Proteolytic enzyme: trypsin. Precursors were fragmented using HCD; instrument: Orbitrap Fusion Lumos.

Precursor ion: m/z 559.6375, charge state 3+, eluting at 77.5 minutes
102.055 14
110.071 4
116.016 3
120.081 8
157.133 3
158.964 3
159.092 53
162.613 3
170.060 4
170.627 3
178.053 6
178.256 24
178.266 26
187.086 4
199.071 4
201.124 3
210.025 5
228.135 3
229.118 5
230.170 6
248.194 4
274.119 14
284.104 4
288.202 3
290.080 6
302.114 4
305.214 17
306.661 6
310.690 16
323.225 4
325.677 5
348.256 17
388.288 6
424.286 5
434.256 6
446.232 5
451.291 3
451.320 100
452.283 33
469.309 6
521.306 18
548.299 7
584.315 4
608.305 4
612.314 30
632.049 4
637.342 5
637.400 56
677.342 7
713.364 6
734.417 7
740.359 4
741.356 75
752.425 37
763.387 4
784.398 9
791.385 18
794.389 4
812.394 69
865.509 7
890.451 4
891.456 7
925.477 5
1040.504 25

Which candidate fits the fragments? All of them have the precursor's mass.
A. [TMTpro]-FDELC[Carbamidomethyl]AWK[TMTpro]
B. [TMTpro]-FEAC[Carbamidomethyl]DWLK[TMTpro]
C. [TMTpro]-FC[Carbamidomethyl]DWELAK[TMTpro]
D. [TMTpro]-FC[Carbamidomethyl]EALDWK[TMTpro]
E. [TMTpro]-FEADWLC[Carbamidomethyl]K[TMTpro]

Candidate D. Matching the b and y ions to the spectrum gives 4 for A, 4 for B, 3 for C, 10 for D and 2 for E.

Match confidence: 0.99
What each peak is: imm(E) (102.06), imm(F) (120.08), imm(W) (159.09), internal LD-CO (201.12), internal LD (229.12), internal DW-CO (274.12), internal C[Carbamidomethyl]E (290.08), internal DW (302.11), whole tag (305.21), y2-NH3++ (310.69), a1 (424.29), y1 (451.32), b1 (452.28), a2 (584.32), b2 (612.31), y2 (637.40), a3 (713.36), y3-H2O (734.42), b3 (741.36), y3 (752.43), a4 (784.40), b4-H2O (794.39), b4 (812.39), y4 (865.51), b5 (925.48), b6 (1040.50)